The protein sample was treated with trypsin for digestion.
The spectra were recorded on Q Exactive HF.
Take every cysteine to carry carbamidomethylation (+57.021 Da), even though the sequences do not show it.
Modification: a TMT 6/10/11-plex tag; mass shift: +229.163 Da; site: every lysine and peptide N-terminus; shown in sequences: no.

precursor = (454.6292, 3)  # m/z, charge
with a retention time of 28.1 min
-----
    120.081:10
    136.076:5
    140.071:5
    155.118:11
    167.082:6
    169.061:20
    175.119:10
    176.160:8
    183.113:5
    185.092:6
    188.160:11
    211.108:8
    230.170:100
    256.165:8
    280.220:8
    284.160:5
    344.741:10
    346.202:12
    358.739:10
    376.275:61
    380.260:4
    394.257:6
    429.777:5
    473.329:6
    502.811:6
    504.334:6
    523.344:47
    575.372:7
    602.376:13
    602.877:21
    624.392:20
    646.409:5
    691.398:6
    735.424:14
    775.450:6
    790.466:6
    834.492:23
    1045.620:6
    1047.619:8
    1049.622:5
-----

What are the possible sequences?
EKAAAGK
Estimated confidence: 95%

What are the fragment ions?
230.17 whole tag | 376.28 y1 | 358.74 b2^2 | 575.37 y4 | 394.26 b3^2 | 504.33 y3 | 429.78 b4^2 | 646.41 y5